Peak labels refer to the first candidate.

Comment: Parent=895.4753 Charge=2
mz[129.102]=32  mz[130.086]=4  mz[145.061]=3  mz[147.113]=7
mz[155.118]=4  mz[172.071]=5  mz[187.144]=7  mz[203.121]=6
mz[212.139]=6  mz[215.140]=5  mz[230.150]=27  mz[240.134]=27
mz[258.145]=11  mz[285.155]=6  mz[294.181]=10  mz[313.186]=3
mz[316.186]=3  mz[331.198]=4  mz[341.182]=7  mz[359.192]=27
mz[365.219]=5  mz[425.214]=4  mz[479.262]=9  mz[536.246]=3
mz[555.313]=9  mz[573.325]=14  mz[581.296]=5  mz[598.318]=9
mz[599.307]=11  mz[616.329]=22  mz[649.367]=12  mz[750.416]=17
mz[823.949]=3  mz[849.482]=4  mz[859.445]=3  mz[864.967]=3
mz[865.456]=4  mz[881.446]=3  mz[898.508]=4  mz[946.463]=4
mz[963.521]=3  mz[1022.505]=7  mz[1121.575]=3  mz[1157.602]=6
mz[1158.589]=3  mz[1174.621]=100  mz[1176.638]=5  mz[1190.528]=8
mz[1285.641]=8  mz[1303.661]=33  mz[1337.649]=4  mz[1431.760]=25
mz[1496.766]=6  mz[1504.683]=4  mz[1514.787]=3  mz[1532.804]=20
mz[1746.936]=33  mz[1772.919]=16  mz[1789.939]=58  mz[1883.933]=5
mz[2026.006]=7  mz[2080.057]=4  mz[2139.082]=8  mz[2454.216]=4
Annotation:
129.102 y1-H2O
130.086 y1-NH3
145.061 b1
147.113 y1
187.144 internal LT-CO
215.140 internal LT
230.150 a2
240.134 b2-H2O
258.145 b2
285.155 internal GLN
294.181 y2
331.198 a3
341.182 b3-H2O
359.192 b3
365.219 y3
425.214 internal PNNV
479.262 y4
598.318 b5-H2O
599.307 b5-NH3
616.329 b5
649.367 y6
750.416 y7
849.482 y8
963.521 y9
1157.602 y11-NH3
1174.621 y11
1303.661 y12
1431.760 y13
1496.766 b14
1514.787 y14-H2O
1532.804 y14
1789.939 precursor
Top candidate: [Carbamyl]-TLTKEPNNVTGLNAFK, probable
Modifications: carbamylation on the N-terminus
Calculated mass: 1788.9370 Da
Mass error: -0.5 ppm
Intensity explained: 72%
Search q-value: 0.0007
From protein: Large ribosomal subunit protein eL28 (NEMVEDRAFT_v1g236761, A7RYT2)
Organism: Nematostella vectensis
Stretches of unproven order: P6-N7, G11-L12

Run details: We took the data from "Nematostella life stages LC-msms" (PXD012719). Biological source: Nematostella vectensis. Proteolysis: trypsin. Measurements were performed with Q Exactive as the instrument. The peak lists were processed by MaxQuant, which moves fragments of known charge to their 1+ m/z.